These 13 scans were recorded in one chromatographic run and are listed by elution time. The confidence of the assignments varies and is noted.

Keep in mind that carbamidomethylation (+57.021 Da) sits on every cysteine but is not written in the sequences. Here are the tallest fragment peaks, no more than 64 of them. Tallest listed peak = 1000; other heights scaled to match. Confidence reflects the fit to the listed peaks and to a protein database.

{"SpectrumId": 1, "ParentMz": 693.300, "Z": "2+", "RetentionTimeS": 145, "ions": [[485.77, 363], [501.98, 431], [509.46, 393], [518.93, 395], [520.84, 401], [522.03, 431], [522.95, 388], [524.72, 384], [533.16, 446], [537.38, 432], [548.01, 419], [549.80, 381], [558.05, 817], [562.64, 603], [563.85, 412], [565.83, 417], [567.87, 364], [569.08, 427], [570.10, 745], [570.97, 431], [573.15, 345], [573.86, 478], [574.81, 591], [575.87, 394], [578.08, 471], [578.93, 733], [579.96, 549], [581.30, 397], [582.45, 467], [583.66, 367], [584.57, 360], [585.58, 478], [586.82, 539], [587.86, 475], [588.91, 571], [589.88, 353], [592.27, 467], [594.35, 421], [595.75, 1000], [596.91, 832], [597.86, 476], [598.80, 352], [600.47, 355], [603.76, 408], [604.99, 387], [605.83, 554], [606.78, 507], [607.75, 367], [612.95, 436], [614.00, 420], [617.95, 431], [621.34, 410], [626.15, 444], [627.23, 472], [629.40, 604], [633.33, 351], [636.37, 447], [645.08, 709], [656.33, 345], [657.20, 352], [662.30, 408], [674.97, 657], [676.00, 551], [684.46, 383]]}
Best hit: GAVDDGEHSQNEK
Estimated probability: 40%
Competing matches: anything else 60%
Neutral mass: 1384.585 Da
Interpreted peaks: [(684.46, "p-18^2+")]

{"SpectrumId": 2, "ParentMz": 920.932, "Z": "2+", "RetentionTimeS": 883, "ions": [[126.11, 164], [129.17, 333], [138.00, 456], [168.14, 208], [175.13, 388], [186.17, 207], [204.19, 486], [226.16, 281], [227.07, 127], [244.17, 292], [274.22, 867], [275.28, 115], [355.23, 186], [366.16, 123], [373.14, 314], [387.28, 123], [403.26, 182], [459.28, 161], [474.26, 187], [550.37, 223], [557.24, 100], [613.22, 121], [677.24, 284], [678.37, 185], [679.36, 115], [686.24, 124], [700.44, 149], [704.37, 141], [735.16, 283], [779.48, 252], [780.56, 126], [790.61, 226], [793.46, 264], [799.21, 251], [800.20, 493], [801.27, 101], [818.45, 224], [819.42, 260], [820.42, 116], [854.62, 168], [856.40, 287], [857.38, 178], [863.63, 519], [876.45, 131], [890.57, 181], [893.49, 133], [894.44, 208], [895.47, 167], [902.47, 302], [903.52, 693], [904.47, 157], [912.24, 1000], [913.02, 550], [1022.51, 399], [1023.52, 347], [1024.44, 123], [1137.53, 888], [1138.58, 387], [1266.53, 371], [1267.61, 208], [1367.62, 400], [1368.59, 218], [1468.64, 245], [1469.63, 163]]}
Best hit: DKETTEN(+0.98)ENTKFEVR
Estimated probability: 90%
Competing matches: DKETTENEN(+0.98)TKFEVR 10%
These differ only in where the modification sits.
Modifications: deamidation on N7
Cleavages seen: 14 of 14
Neutral mass: 1839.849 Da
Interpreted peaks (best match): [(175.13, "y1"), (226.16, "b2-18"), (244.17, "b2"), (274.22, "y2"), (355.23, "b3-18"), (373.14, "b3"), (403.26, "y3"), (474.26, "b4"), (550.37, "y4"), (557.24, "b5-18"), (678.37, "y5"), (686.24, "b6-18"), (704.37, "b6"), (779.48, "y6"), (780.56, "y6 isotope"), (819.42, "b7"), (820.42, "b7 isotope"), (863.63, "y14^2+"), (876.45, "y7-17"), (893.49, "y7"), (912.24, "p-18^2+"), (1022.51, "y8"), (1137.53, "y9"), (1138.58, "y9 isotope"), (1266.53, "y10"), (1267.61, "y10 isotope"), (1367.62, "y11"), (1368.59, "y11 isotope"), (1468.64, "y12"), (1469.63, "y12 isotope")]

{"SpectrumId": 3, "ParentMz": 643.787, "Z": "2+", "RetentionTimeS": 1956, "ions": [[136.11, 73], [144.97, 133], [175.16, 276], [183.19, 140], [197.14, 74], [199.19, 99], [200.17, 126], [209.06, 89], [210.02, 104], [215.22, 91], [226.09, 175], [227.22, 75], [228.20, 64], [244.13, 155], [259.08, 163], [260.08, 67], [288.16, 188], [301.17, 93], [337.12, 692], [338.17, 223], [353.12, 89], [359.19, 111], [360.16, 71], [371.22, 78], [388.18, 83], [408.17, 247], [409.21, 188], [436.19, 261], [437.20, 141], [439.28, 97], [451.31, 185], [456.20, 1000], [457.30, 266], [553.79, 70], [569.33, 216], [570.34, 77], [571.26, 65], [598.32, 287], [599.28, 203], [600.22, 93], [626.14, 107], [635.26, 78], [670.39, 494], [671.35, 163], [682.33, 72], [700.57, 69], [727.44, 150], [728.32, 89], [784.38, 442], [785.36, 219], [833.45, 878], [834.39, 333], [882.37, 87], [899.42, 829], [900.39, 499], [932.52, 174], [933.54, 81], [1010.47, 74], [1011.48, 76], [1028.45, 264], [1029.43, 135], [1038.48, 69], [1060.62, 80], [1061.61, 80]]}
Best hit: SGNEN(+0.98)GEFYLR
Estimated probability: 90%
Modifications: deamidation on N5
Cleavages seen: 9 of 10
Neutral mass: 1285.559 Da
Interpreted peaks: [(136.11, "Imm-Y"), (144.97, "b2"), (175.16, "y1"), (259.08, "b3"), (288.16, "y2"), (371.22, "b4-17"), (388.18, "b4"), (451.31, "y3"), (598.32, "y4"), (727.44, "y5"), (728.32, "y5 isotope"), (784.38, "y6"), (785.36, "y6 isotope"), (882.37, "y7-17"), (899.42, "y7"), (900.39, "y7 isotope"), (1010.47, "y8-18"), (1011.48, "y8-17"), (1028.45, "y8"), (1029.43, "y8 isotope")]

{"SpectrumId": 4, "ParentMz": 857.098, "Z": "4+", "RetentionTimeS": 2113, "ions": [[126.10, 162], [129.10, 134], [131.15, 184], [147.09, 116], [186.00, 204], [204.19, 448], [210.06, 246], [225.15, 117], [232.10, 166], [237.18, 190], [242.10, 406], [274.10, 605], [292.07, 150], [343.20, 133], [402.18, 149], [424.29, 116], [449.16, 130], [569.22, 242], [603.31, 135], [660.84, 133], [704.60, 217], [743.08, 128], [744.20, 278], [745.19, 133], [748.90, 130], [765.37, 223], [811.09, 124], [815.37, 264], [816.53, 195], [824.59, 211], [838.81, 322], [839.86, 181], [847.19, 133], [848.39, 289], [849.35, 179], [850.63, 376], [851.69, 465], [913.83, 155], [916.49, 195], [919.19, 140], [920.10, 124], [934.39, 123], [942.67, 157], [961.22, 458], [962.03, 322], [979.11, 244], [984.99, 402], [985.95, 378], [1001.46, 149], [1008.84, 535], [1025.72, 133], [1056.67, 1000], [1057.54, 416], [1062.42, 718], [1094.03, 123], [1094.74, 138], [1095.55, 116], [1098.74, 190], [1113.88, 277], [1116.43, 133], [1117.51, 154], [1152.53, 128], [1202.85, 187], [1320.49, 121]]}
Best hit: IQCAAGYEQSEHN(+0.98)VCQDIDECTAGTHNCR isolated at M+1
Estimated probability: 75%
Competing matches: IQCAAGYEQ(+0.98)SEHNVCQDIDECTAGTHNCR isolated at M+1 15%
Neutral mass: 3424.363 Da (M+1 peak)
Interpreted peaks (best match): [(225.15, "b2-17 or y3^2+"), (242.10, "b2"), (402.18, "b3"), (449.16, "y3"), (569.22, "y4-17"), (603.31, "y10^2+"), (660.84, "y11^2+"), (744.20, "y6"), (745.19, "y6 isotope"), (815.37, "y7"), (838.81, "y14^2+"), (916.49, "y8"), (919.19, "y15^2+"), (961.22, "y24^3+"), (984.99, "y25^3+"), (1008.84, "y26^3+"), (1025.72, "y17^2+"), (1094.74, "y18^2+"), (1202.85, "y20^2+"), (1320.49, "y11")]

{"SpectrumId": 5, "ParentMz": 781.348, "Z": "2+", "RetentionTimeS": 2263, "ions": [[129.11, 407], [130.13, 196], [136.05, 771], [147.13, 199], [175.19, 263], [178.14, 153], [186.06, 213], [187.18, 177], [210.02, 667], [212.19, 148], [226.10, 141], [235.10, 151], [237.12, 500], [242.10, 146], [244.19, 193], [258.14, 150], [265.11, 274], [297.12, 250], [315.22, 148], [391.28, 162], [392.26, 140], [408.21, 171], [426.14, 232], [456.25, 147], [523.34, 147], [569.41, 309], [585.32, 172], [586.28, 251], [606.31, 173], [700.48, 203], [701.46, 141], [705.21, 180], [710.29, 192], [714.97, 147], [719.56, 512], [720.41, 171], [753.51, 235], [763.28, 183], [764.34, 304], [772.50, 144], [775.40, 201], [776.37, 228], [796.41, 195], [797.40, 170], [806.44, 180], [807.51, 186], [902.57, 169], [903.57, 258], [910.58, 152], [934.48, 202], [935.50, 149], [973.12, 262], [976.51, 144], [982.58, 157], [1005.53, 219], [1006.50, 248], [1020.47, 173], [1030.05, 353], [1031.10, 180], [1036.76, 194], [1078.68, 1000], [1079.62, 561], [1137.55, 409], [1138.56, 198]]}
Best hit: YTCMAQ(+0.98)TVVDSASK
Estimated probability: 95%
Modifications: deamidation on Q6
Cleavages seen: 7 of 13
Neutral mass: 1560.681 Da
Interpreted peaks: [(129.11, "y1-18"), (147.13, "y1"), (237.12, "a2"), (265.11, "b2"), (569.41, "y11^2+"), (606.31, "y6"), (705.21, "y7"), (772.50, "p-18^2+"), (806.44, "y8"), (1006.50, "y10"), (1137.55, "y11"), (1138.56, "y11 isotope")]

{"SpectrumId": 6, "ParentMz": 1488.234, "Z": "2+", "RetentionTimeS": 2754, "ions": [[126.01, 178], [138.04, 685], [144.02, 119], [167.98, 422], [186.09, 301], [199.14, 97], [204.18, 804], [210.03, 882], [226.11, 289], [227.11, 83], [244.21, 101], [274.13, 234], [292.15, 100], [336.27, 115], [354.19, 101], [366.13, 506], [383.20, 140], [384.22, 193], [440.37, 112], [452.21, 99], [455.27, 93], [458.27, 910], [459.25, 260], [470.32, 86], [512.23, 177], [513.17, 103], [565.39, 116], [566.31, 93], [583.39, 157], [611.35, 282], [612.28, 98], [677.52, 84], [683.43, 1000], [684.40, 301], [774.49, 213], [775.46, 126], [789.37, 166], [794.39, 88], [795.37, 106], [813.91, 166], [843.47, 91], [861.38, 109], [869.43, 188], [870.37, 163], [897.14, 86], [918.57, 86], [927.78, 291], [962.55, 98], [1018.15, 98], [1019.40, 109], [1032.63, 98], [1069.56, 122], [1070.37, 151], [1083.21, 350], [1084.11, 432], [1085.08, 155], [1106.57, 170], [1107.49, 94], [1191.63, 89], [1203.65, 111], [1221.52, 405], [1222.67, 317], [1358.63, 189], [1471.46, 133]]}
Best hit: KPQSAVYSTGSN(+0.98)GILLCEAEGEPQPTIK
Estimated probability: 95%
Modifications: deamidation on N12
Cleavages seen: 15 of 27
Neutral mass: 2974.453 Da
Interpreted peaks: [(226.11, "b2"), (336.27, "b3-18"), (354.19, "b3"), (440.37, "y4-18"), (458.27, "y4"), (459.25, "y4 isotope"), (512.23, "b5"), (583.39, "a6"), (611.35, "b6"), (612.28, "b6 isotope"), (683.43, "y6"), (684.40, "y6 isotope"), (774.49, "b7"), (775.46, "b7 isotope"), (794.39, "y7-18"), (795.37, "y7-17"), (843.47, "b8-18"), (861.38, "b8"), (869.43, "y8"), (962.55, "b9"), (1019.40, "b10"), (1069.56, "y10"), (1106.57, "b11"), (1107.49, "b11 isotope"), (1203.65, "b12-18"), (1221.52, "b12"), (1222.67, "b12 isotope"), (1358.63, "y12")]

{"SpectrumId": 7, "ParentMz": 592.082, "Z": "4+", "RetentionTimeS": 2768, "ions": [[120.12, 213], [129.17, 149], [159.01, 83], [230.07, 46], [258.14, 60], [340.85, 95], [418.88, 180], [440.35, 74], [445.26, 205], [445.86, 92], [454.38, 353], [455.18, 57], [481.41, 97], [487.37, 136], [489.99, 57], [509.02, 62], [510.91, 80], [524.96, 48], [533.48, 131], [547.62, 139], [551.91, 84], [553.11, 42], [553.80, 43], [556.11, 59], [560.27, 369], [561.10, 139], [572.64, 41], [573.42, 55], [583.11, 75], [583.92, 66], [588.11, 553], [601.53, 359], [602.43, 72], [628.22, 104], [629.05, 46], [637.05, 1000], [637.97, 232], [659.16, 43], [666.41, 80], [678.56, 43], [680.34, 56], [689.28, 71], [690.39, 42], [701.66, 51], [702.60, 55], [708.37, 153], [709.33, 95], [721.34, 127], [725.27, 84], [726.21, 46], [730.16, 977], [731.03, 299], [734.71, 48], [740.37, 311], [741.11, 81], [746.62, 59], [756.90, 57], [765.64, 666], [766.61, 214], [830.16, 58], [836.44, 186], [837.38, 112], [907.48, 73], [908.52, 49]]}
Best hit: KISEGNGFGSLAALVVHVEPALR isolated at M+1
Estimated probability: 95%
Modifications: none
Cleavages seen: 2 of 22
Neutral mass: 2364.299 Da (M+1 peak)
Interpreted peaks: [(120.12, "Imm-F"), (258.14, "b5^2+"), (445.86, "b9^2+"), (487.37, "a5"), (666.41, "y6-18")]

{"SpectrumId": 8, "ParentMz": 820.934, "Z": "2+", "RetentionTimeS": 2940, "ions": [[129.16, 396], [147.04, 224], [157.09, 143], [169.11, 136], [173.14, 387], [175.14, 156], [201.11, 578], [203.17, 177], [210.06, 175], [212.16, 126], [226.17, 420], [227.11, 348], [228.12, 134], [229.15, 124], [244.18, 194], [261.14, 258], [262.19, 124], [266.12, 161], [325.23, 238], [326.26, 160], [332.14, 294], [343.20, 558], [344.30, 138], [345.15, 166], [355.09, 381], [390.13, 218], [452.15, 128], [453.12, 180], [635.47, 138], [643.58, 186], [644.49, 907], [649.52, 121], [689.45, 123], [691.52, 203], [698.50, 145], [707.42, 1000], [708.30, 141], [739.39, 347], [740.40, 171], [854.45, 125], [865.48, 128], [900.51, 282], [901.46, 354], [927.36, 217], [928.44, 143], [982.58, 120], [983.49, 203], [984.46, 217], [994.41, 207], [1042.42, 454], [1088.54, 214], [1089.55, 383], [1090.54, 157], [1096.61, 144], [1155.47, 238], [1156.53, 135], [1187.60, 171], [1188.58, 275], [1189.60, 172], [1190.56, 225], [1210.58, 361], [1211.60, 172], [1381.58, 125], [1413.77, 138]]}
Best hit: TVMVNIEN(+0.98)PEGIPVK
Estimated probability: 80%
Competing matches: anything else 20%
Neutral mass: 1639.853 Da
Interpreted peaks: [(129.16, "y1-18"), (147.04, "y1"), (173.14, "a2"), (201.11, "b2"), (325.23, "y3-18"), (332.14, "b3"), (343.20, "y3"), (739.39, "y7"), (740.40, "y7 isotope"), (854.45, "y8"), (983.49, "y9"), (1096.61, "y10"), (1210.58, "y11"), (1211.60, "y11 isotope")]

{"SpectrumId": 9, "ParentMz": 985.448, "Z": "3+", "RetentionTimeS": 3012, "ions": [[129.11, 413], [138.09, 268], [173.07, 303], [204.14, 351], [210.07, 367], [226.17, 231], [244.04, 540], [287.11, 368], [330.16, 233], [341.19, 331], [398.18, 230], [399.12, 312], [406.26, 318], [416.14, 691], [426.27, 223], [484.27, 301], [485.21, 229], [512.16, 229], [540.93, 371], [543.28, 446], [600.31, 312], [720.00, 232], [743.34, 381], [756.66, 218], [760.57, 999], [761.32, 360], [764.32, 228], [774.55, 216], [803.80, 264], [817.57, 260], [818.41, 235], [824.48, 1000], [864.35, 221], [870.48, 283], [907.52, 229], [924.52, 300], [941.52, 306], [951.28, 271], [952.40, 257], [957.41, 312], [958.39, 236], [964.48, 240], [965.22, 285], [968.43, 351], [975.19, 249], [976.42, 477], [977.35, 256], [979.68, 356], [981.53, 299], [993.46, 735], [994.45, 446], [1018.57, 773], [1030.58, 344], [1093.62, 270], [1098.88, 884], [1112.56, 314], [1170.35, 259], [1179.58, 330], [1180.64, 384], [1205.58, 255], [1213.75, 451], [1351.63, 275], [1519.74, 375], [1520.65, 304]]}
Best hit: N(+0.98)GNELSDFQTNVDPAGDSVSYSIHSTAK
Estimated probability: 75%
Competing matches: NGN(+0.98)ELSDFQTNVDPAGDSVSYSIHSTAK 15%
Neutral mass: 2953.322 Da
Interpreted peaks (best match): [(129.11, "y1-18"), (173.07, "b2"), (287.11, "b3"), (398.18, "b4-18"), (399.12, "b4-17"), (406.26, "y4"), (416.14, "b4"), (512.16, "b5-17"), (543.28, "y5"), (743.34, "y7"), (760.57, "y15^2+"), (924.52, "y18^2+"), (975.19, "y19^2+"), (979.68, "p-18^3+"), (981.53, "b19^2+"), (993.46, "y9"), (994.45, "y9 isotope"), (1112.56, "y21^2+"), (1170.35, "y22^2+"), (1179.58, "y11"), (1213.75, "y23^2+"), (1351.63, "y13"), (1519.74, "y15"), (1520.65, "y15 isotope")]

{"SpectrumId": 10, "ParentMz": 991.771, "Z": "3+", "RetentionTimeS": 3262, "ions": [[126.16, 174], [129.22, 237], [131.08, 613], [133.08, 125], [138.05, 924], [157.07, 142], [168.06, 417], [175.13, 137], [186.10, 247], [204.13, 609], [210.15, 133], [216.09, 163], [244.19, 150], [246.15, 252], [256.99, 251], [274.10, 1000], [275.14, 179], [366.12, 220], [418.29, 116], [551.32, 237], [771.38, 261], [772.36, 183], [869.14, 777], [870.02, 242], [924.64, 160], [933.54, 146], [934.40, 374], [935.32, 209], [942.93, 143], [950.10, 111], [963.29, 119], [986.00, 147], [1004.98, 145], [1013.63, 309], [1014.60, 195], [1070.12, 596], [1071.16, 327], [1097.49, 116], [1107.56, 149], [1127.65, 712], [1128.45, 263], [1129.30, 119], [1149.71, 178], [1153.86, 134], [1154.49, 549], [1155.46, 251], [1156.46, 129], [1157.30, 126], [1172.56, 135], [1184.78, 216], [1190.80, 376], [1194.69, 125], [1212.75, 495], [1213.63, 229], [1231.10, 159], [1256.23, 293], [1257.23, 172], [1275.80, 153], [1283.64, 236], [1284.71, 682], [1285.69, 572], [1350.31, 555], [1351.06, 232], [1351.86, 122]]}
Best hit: LCMGSGLN(+0.98)LCEPNNKEGYYGYTGAFR isolated at M+1
Estimated probability: 80%
Competing matches: LCMGSGLNLCEPN(+0.98)NKEGYYGYTGAFR isolated at M+1 5%
Neutral mass: 2972.291 Da (M+1 peak)
Interpreted peaks (best match): [(157.07, "y1-18"), (175.13, "y1"), (246.15, "a2"), (274.10, "b2"), (551.32, "y5"), (771.38, "y7"), (869.14, "y15^2+"), (924.64, "y16-18^2+"), (933.54, "y16^2+"), (934.40, "y8"), (935.32, "y8 isotope"), (1013.63, "y17^2+"), (1070.12, "y18^2+"), (1097.49, "y9"), (1107.56, "b10"), (1127.65, "y19^2+"), (1154.49, "y10"), (1155.46, "y10 isotope"), (1212.75, "y21^2+"), (1256.23, "y22^2+"), (1283.64, "y11"), (1284.71, "y23^2+"), (1350.31, "y24^2+")]

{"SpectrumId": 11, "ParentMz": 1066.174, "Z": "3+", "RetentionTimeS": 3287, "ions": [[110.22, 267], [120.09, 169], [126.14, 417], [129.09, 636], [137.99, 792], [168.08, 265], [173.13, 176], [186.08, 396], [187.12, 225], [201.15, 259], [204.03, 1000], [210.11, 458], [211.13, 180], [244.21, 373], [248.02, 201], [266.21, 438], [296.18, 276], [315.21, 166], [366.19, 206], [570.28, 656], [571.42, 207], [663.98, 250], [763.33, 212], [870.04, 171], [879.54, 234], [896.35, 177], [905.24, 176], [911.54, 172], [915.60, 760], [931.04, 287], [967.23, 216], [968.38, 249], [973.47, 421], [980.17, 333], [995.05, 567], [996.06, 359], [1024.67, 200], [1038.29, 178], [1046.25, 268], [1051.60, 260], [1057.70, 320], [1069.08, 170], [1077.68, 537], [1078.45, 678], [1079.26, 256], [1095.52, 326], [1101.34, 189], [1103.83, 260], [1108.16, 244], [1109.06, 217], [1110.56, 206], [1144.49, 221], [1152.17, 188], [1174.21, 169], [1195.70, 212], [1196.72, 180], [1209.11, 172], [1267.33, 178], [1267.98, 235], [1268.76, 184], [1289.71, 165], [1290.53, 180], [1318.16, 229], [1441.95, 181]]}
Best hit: VTISCTGSSSNIGAGYDVHWYQ(+0.98)QLPGTAPK isolated at M+1
Estimated probability: 85%
Competing matches: anything else 15%
Modifications: deamidation on Q22
Cleavages seen: 13 of 29
Neutral mass: 3195.500 Da (M+1 peak)
Interpreted peaks: [(110.22, "Imm-H"), (129.09, "y1-18"), (173.13, "a2"), (201.15, "b2"), (244.21, "y2"), (296.18, "b3-18"), (315.21, "y3"), (570.28, "y6"), (571.42, "y6 isotope"), (663.98, "y18^3+"), (931.04, "y16^2+"), (995.05, "y18^2+"), (1051.60, "y19^2+"), (1152.17, "y21^2+"), (1195.70, "y22^2+"), (1267.98, "y24^2+"), (1289.71, "y11"), (1318.16, "y25^2+"), (1441.95, "y27^2+")]

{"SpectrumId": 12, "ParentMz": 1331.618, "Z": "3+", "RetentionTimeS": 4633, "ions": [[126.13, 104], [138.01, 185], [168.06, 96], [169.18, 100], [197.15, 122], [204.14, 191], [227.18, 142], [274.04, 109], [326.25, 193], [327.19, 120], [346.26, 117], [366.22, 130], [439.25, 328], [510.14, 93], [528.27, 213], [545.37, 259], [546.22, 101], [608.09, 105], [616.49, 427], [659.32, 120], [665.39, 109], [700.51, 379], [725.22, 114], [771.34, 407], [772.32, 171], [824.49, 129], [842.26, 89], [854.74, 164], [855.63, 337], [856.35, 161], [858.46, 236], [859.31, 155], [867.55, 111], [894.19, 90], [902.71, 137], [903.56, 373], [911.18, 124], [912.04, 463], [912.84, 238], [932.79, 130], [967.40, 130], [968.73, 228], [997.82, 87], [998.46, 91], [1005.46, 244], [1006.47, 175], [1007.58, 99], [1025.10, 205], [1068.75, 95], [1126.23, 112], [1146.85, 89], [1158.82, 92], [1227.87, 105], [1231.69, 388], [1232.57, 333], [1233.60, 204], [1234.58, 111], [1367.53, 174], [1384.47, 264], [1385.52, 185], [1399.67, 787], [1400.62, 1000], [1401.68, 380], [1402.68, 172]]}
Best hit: LHDNQ(+0.98)N(+0.98)GWSGDSAPVELILSDETLPAPEFSPEPESGR
Estimated probability: 40%
Competing matches: LHDN(+0.98)QN(+0.98)GWSGDSAPVELILSDETLPAPEFSPEPESGR 35%; LHDN(+0.98)Q(+0.98)NGWSGDSAPVELILSDETLPAPEFSPEPESGR 5%; anything else 20%
These differ only in where the modification sits.
Neutral mass: 3991.832 Da
Interpreted peaks (best match): [(126.13, "b2^2+"), (366.22, "b3"), (545.37, "y5"), (546.22, "y5 isotope"), (616.49, "y11^2+"), (700.51, "y13^2+"), (771.34, "y7"), (772.32, "y7 isotope"), (855.63, "b16^2+"), (858.46, "y8"), (859.31, "y8 isotope"), (912.04, "b17^2+"), (967.40, "b8"), (968.73, "b18^2+"), (1005.46, "y9"), (1006.47, "y9 isotope"), (1025.10, "b19^2+"), (1068.75, "b20^2+"), (1126.23, "b21^2+"), (1231.69, "y11"), (1232.57, "y11 isotope"), (1367.53, "b13-17"), (1384.47, "b13 or y26^2+"), (1399.67, "y13")]

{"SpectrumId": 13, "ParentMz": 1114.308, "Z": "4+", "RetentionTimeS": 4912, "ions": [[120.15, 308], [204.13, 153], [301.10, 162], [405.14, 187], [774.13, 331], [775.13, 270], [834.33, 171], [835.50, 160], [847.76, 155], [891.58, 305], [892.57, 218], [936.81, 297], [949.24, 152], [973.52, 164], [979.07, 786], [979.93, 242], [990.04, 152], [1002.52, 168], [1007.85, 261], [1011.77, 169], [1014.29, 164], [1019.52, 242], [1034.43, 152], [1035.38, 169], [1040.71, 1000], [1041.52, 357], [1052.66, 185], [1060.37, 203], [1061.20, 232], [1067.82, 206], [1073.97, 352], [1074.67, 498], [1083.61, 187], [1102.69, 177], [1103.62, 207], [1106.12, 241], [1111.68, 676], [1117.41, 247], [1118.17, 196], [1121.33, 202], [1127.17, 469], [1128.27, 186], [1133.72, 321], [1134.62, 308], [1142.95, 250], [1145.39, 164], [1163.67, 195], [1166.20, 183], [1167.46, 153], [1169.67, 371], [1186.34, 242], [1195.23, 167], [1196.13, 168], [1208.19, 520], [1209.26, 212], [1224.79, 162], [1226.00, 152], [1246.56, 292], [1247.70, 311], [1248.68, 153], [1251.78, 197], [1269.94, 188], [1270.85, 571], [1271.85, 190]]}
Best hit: AGFEWNEDGAGTTPSPGLQPAHLTFPLDYHLNQPFIFVLR isolated at M+1
Estimated probability: 85%
Competing matches: anything else 15%
Modifications: none
Cleavages seen: 12 of 39
Neutral mass: 4453.203 Da (M+1 peak)
Interpreted peaks: [(120.15, "Imm-F"), (405.14, "b4"), (774.13, "y12^2+"), (834.33, "b7"), (891.58, "y7"), (892.57, "y7 isotope"), (936.81, "y15^2+"), (949.24, "b8"), (1002.52, "y8-17"), (1007.85, "y26^3+"), (1019.52, "y8"), (1073.97, "y28^3+"), (1117.41, "b11-17 or y18^2+"), (1133.72, "y9"), (1167.46, "b23^2+"), (1246.56, "y10"), (1269.94, "y21^2+ or b35^3+")]

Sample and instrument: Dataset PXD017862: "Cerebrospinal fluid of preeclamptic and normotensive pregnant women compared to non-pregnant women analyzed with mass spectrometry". Taxon: Homo sapiens. Sample conditions: material: cerebrospinal fluid. The digest was prepared with trypsin. Precursors were fragmented using HCD; instrument: Orbitrap Fusion Lumos. Low-resolution MS/MS; allow 0.5 m/z on fragment masses.